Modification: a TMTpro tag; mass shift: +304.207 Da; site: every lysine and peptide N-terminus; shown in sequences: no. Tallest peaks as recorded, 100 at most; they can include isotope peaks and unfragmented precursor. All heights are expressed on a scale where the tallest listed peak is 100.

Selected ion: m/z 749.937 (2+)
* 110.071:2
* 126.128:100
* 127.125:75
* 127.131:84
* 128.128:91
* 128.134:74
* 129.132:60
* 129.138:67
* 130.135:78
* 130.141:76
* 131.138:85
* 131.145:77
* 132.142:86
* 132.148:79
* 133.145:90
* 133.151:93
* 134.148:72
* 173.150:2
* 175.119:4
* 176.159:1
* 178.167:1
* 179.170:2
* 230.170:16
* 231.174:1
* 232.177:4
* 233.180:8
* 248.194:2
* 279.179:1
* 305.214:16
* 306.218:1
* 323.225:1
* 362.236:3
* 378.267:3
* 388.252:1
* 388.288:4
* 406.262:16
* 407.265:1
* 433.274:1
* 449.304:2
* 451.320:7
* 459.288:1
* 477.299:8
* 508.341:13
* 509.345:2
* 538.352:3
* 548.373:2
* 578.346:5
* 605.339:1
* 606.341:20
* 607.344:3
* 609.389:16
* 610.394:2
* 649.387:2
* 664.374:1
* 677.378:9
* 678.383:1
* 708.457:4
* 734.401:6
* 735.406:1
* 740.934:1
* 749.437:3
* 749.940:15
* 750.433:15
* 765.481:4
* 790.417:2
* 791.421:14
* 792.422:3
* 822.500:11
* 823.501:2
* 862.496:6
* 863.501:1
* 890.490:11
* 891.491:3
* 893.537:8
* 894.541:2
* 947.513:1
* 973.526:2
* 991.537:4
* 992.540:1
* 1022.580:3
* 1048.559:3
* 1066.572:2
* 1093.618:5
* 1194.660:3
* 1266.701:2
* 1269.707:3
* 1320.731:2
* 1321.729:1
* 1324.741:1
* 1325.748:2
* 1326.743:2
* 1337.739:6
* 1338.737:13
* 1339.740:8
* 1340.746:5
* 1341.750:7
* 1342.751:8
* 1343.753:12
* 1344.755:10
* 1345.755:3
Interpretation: TAEAGGVTGK
Probability: 99%
Lower-ranked matches: none in contention
Modifications: only the fixed ones
Formula: C52[13C]14H113N13[15N]4O21
Calculated monoisotopic mass: 1497.8648 Da
Explained intensity: 90%
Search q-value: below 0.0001
From protein: Poly [ADP-ribose] polymerase 1 (PARP1, P09874)
Residues: 88-97
Organism: Homo sapiens
Neutral mass: 1497.859 Da
Order not fixed by the main ion series: none
Annotation: 451.320 y1+; 508.341 y2+; 609.389 y3+; 708.457 y4+; 765.481 y5+; 822.500 y6+; 893.537 y7+; 1022.580 y8+; 1093.618 y9+; 406.262 b1+; 477.299 b2+; 606.341 b3+; 677.378 b4+; 734.401 b5+; 791.421 b6+; 890.490 b7+; 991.537 b8+; 1048.559 b9+; 459.288 b2-H2O+; 973.526 b8-H2O+; 378.267 a1+; 449.304 a2+; 578.346 a3+; 649.387 a4+; 862.496 a7+; 740.934 precursor-H2O++; 749.940 precursor++; 305.214 intact tag; 126.128 tag reporter; 127.125 tag reporter; 127.131 tag reporter; 128.128 tag reporter; 128.134 tag reporter; 129.132 tag reporter; 129.138 tag reporter; 130.135 tag reporter; 130.141 tag reporter; 131.138 tag reporter; 131.145 tag reporter; 132.142 tag reporter; 132.148 tag reporter; 133.145 tag reporter; 133.151 tag reporter; 134.148 tag reporter; 306.218 intact tag isotope; 407.265 b1+ isotope; 509.345 y2+ isotope; 607.344 b3+ isotope; 610.394 y3+ isotope; 678.383 b4+ isotope; 735.406 b5+ isotope; 792.422 b6+ isotope; 823.501 y6+ isotope; 863.501 a7+ isotope; 891.491 b7+ isotope; 894.541 y7+ isotope; 992.540 b8+ isotope

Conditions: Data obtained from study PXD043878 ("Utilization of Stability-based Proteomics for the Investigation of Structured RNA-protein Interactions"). Species sampled: Homo sapiens. Sample conditions: strain: LNCaP; material: nuclear lysate. Digested with trypsin. Spectra were acquired by HCD fragmentation; the instrument was Orbitrap Exploris 480.